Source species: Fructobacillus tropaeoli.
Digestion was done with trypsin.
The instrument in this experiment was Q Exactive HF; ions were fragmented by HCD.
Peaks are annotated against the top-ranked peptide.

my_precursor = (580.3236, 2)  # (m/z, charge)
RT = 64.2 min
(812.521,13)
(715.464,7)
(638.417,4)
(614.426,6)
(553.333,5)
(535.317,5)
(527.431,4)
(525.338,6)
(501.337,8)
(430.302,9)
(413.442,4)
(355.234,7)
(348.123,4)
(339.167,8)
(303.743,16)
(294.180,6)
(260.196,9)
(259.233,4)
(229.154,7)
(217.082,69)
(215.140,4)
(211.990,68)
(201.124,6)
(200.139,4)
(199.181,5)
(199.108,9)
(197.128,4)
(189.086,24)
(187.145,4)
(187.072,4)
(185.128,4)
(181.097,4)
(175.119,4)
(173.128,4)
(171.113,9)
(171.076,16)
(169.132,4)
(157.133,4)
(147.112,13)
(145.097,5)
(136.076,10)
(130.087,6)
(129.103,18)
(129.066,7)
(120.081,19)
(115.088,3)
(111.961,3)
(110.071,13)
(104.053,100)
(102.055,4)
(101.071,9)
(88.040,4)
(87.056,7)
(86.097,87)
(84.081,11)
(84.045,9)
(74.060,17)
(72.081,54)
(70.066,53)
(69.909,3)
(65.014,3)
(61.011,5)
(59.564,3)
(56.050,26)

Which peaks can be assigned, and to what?
  70.066 imm P
  74.060 a1
  84.081 imm K-NH3
  86.097 imm L/I
  88.040 imm D
  101.071 int. AG-CO
  104.053 imm M
  129.066 int. AG
  129.103 y1-H2O
  130.087 y1-NH3
  147.112 y1
  157.133 int. IA-CO
  171.113 int. GL
  181.097 int. PT-H2O
  185.128 int. IA
  187.145 int. TI-CO
  189.086 a2
  197.128 int. TI-H2O
  199.108 int. PT
  215.140 int. TI
  217.082 b2
  260.196 y2
  348.123 b3
  355.234 int. IAGL
  430.302 y4
  501.337 y5
  553.333 int. PTIAGL
  614.426 y6
  715.464 y7
  812.521 y8

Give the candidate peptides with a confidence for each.
TDMPTIAGLLK (0.99)

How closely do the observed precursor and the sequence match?
Error in ppm: +0.7 (calculated m/z 580.3232).

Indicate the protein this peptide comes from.
Arabinogalactan endo-beta-1,4-galactanase (R53137_KAKDMLNK_00482, A0ABN9YN89), residues 359 to 369.

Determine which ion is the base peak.
You are looking at imm M at m/z 104.053, which corresponds to the immonium ion of methionine.

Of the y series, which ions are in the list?
y1, y2, y4, y5, y6, y7 and y8.